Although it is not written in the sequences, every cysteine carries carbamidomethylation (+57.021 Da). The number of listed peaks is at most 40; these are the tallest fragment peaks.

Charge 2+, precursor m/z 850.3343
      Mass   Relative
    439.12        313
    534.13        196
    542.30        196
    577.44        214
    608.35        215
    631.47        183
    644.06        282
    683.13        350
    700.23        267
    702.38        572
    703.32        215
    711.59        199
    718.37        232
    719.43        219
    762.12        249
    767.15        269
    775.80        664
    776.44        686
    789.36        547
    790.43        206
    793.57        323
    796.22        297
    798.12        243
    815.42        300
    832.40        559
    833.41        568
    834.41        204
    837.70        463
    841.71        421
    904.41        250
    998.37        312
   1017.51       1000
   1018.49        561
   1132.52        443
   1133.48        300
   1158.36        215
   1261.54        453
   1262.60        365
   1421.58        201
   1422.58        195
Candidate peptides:
- AGDGKLCSDIDECEM (prob. 0.99)
Modifications: only the fixed ones; Elemental formula: C65H106N18O29S3; Theoretical neutral mass: 1698.6535 Da; Matched intensity: 63%; Protein: Pro-epidermal growth factor (EGF, P01133); Location: 862-876; Measured neutral mass: 1698.654 Da
Assigned peaks: 1017.51 is b10, 775.80 is b14++, 702.38 is b7, 1018.49 is b10 13C, 789.36 is b8, 1261.54 is b12, 1132.52 is b11, 841.71 is precursor-H2O++, 1262.60 is b12 13C, 683.13 is y5, 439.12 is y3, 998.37 is y8, 1133.48 is b11 13C, 796.22 is y6, 700.23 is y11++, 904.41 is b9, 703.32 is b7 13C, 1158.36 is y9, 790.43 is b8 13C, 1421.58 is b13, 711.59 is b13++, 542.30 is b6, 1422.58 is b13 13C, 631.47 is b12++

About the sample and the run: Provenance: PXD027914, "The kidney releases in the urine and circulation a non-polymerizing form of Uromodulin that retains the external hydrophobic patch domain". Derived from Homo sapiens. Sample details: method: Orbitrap Fusion Lumos, chymotrypsin digest, CID. Proteins were cut into peptides with chymotrypsin. Fragment ions were generated by CID. Fragment tolerance: 0.5 m/z.